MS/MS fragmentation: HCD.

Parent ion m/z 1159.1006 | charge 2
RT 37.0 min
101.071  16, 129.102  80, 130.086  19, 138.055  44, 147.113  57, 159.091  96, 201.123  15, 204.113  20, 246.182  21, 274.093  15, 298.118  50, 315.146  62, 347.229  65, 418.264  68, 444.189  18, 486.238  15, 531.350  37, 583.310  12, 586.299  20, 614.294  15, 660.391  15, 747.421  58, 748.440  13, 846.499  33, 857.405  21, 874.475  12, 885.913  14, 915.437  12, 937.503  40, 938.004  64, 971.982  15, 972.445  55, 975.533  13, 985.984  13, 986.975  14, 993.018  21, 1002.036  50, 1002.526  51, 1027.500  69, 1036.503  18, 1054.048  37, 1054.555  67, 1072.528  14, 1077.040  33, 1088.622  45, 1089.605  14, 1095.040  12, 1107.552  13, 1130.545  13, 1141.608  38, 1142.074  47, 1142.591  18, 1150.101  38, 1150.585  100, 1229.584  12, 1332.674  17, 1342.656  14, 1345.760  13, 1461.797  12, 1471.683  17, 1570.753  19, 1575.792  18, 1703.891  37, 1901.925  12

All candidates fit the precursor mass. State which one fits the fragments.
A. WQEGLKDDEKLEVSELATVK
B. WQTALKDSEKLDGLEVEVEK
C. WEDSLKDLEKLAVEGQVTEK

A (WQEGLKDDEKLEVSELATVK). Tally of matched b and y ions: 26 for A, 4 for B and 1 for C.

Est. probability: 99%
Labelled peaks:
101.07  Imm-Q
129.10  y1-H2O
130.09  y1-NH3
147.11  y1
159.09  Imm-W
201.12  internal TV
246.18  y2
298.12  b2-NH3
315.15  b2
347.23  y3
418.26  y4
444.19  b3
531.35  y5
586.30  a5
614.29  b5
660.39  y6
747.42  y7
846.50  y8
857.41  b7
937.50  y17++
938.00  y17++ 13C
972.45  b8
975.53  y9
985.98  b17++
993.02  y18-H2O++
1002.04  y18++
1027.50  b18-H2O++
1036.50  b18++
1077.04  b19-H2O++
1088.62  y10
1150.10  parent-H2O++
1150.59  parent-NH3++
1229.58  b10
1342.66  b11
1345.76  y12
1471.68  b12
1570.75  b13
1575.79  y14
1703.89  y15